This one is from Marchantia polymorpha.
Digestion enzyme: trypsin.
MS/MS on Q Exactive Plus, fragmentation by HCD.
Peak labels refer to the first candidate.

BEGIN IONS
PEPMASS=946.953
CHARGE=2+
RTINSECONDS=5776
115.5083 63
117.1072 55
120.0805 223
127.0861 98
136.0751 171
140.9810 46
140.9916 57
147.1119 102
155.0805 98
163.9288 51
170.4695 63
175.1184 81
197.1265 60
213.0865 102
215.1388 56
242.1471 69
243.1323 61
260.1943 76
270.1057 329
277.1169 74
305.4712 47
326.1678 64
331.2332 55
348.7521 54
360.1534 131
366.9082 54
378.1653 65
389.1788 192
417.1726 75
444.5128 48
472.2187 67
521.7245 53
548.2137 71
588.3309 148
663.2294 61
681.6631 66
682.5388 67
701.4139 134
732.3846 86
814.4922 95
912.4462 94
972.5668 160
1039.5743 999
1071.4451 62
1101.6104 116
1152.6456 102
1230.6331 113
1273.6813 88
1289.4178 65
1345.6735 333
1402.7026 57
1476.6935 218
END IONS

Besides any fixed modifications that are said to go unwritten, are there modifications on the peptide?
No, none.

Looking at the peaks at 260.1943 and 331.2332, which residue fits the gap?
Observed 71.0389, residue mass 71.0371, matched to alanine (A).

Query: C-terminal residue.
K = lysine.

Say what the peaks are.
147.1119 y1 | 260.1943 y2 | 331.2332 y3 | 588.3309 y5 | 701.4139 y6 | 814.4922 y7 | 972.5668 y9 | 1101.6104 y10 | 1230.6331 y11 | 1345.6735 y12 | 155.0805 b2 | 270.1057 b3 | 417.1726 b4 | 548.2137 b5 | 127.0861 a2 | 389.1788 a4 | 360.1534 PDF internal | 120.0805 F immonium

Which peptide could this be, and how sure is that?
GPDFMDEESALLEQALK
Confidence in the match: confident, 99%

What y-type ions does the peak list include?
y1, y2, y3, y5, y6, y7, y9, y10, y11 and y12.

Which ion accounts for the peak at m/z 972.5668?
m/z 972.5668 represents y9, namely the last 9 residues (SALLEQALK), charge 1+.